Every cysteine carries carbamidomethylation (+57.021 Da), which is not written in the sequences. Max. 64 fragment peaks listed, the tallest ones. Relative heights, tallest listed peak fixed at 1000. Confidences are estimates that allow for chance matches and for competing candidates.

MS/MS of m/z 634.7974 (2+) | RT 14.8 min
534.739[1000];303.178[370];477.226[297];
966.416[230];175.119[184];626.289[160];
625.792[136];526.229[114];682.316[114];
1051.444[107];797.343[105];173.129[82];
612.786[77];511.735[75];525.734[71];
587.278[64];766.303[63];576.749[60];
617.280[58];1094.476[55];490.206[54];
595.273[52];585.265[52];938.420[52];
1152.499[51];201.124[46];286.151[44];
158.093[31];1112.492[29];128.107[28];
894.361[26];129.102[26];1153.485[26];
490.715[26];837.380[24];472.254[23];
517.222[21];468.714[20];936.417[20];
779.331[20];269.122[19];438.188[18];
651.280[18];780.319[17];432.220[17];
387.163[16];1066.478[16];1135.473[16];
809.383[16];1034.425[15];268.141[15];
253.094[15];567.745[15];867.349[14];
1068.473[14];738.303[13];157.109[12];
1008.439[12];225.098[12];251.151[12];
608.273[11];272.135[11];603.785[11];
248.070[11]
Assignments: 534.739 [y8²⁺], 303.178 [y2], 477.226 [y7²⁺], 966.416 [b8], 175.119 [y1], 626.289 [p-NH3²⁺], 625.792 [p-H2O²⁺], 526.229 [y8-NH3²⁺], 682.316 [y5], 1051.444 [y8-NH3], 797.343 [y6], 173.129 [a2], 525.734 [y8-H2O²⁺], 587.278 [b5], 576.749 [y9-NH3²⁺], 1094.476 [b9], 585.265 [y9²⁺], 938.420 [a8], 1152.499 [y9-NH3], 201.124 [b2], 286.151 [y2-NH3], 158.093 [y1-NH3], 837.380 [b7], 472.254 [b4], 468.714 [y7-NH3²⁺], 936.417 [y7-NH3], 779.331 [y6-H2O], 780.319 [y6-NH3], 432.220 [y3], 387.163 [internal-N(deam)RD], 1066.478 [a9], 809.383 [a7], 1068.473 [y8], 157.109 [y1-H2O], 272.135 [internal-N(deam)R]
Peptide: VTN(deam)RDSYEQR
Assignment confidence: 0.99
Modified residues: deamidation on N3
Chemical formula: C51H81N17O21
Theoretical neutral mass: 1267.5793 Da
Precursor mass error: +0.8 ppm
Protein match: Fucose binding lectin (B5AXH0)
Position in protein: 232-241
Precursor neutral mass: 1267.580 Da
Residues the ladder does not order: S6-Y7

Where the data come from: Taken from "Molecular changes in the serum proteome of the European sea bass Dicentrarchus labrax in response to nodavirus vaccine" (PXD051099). Sample source (organism): Dicentrarchus labrax. Conditions of this sample: material: blood serum. The protease used was trypsin. Acquisition instrument: Orbitrap Exploris 480.